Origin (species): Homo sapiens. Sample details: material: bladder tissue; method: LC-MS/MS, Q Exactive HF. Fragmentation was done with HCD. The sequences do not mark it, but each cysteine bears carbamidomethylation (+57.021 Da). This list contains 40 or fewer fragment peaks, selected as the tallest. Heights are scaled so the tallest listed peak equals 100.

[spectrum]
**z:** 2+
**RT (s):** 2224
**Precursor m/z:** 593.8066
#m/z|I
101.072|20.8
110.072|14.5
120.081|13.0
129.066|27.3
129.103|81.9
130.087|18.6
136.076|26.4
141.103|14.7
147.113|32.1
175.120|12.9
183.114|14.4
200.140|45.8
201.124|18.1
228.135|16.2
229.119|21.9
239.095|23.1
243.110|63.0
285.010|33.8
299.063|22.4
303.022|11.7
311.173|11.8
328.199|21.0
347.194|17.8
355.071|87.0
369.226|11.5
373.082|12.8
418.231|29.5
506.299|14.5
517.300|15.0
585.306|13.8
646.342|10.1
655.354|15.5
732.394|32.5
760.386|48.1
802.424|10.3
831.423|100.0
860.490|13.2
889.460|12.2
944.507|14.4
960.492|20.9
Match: GANIANEVAAEK
Estimated confidence: firm
Competing matches: nothing close
PTMs: none; Theoretical neutral mass: 1185.5990 Da; Mass error: -0.3 ppm; Explained intensity: 46%; Bonds covered: 9 of 11; Organism: Homo sapiens; Stretches of unproven order: G1-A2, A10-E11
Identified fragments: 831.423: y8, 129.103: y1-H2O, 243.110: b3, 760.386: y7, 147.113: y1, 418.231: y4, 129.066: b2, 101.072: a2, 130.087: y1-NH3, 347.194: y3, 517.300: y5, 944.507: y9, 646.342: y6